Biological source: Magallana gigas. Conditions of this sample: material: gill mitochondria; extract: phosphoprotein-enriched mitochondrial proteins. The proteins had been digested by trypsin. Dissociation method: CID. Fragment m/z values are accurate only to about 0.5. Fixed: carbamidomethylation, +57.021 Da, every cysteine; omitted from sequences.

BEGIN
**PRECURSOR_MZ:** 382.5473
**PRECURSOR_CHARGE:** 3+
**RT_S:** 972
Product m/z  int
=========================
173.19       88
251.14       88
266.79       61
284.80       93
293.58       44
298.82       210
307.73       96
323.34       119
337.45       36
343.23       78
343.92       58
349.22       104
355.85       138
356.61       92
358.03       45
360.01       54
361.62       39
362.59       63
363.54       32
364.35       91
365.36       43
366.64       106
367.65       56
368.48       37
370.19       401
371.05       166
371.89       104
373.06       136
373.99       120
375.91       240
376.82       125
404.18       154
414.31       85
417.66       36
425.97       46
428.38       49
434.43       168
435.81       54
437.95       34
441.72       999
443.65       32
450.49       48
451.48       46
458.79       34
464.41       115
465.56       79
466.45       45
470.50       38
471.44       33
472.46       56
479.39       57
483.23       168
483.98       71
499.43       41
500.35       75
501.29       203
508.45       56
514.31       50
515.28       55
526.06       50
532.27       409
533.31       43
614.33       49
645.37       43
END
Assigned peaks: 404.18 = y3 +QEK, 532.27 = y4 +Q, 645.37 = y5 +I, 323.34 = y5²⁺, 366.64 = y6²⁺ +S, 414.31 = b4, 501.29 = b5 +S, 251.14 = b5²⁺, 614.33 = b6 +I, 307.73 = b6²⁺, 483.23 = b5-H2O, 298.82 = b6-H2O²⁺, 533.31 = y4+i
Hits:
#1 RGSLSIQQEK [firm]
PTMs: none
Mass error: +0.0 ppm
Share of listed intensity explained: 27%
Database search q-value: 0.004